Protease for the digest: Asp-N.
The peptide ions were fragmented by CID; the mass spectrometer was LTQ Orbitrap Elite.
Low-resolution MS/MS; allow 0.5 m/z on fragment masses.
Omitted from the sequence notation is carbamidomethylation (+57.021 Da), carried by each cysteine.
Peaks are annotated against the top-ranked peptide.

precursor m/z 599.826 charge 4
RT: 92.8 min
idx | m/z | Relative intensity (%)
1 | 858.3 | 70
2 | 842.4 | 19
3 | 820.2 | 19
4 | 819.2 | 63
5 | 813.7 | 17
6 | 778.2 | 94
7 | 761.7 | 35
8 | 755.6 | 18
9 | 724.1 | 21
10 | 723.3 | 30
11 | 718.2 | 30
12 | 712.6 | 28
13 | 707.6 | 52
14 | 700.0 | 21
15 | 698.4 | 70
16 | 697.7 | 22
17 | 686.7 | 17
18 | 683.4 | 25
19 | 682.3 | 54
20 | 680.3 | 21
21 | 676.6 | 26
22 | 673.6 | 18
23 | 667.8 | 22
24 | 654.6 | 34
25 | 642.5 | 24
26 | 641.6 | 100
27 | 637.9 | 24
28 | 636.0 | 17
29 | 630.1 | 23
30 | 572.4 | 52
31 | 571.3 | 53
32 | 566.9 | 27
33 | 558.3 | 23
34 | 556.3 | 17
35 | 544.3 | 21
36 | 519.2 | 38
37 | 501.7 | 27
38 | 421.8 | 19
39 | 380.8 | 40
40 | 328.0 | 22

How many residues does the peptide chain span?
21 residues.

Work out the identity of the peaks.
y7²⁺ 380.8, b7²⁺ 421.8, b8²⁺ 501.7, y14³⁺ 519.2, y10²⁺ 556.3, b9²⁺ 558.3, y12²⁺ 641.6, b6 682.3, b6 M+1 683.4, y13²⁺ 698.4, b19³⁺ 718.2, b13²⁺ 761.7, y14²⁺ 778.2, b14²⁺ 819.2, b7 842.4, y15²⁺ 858.3

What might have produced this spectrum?
DLRSPICCILGHVDTGKTKLL
Posterior probability: 0.99
Close rivals: n/a